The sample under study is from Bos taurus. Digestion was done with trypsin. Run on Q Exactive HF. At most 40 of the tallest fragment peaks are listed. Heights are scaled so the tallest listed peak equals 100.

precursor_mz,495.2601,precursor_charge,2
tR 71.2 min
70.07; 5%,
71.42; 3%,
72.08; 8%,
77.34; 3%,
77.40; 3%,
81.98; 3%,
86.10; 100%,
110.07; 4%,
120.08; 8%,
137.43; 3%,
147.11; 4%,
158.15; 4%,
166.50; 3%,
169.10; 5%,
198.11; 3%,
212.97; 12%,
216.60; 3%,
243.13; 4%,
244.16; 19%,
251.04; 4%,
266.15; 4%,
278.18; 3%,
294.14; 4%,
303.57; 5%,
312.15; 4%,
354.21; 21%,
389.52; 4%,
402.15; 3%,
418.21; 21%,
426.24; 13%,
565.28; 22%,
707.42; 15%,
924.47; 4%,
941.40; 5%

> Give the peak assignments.
y1 147.11 | y2 244.16 | y3 418.21 | y4 565.28 | b3 312.15 | b3-H2O 294.14 | P immonium 70.07 | L/I immonium 86.10 | F immonium 120.08

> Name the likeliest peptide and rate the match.
  [Gln->pyro-Glu]-QSLLFC[Propionamide]PK (almost certain)

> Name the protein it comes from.
OCIA domain-containing protein 2 (OCIAD2, Q3SYY7), residues 22 to 29.

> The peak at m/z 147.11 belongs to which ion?
The peak at m/z 147.11 belongs to y1, i.e. the last residue (K), charge 1+.

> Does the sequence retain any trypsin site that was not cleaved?
There are none.

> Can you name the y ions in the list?
y1, y2, y3 and y4.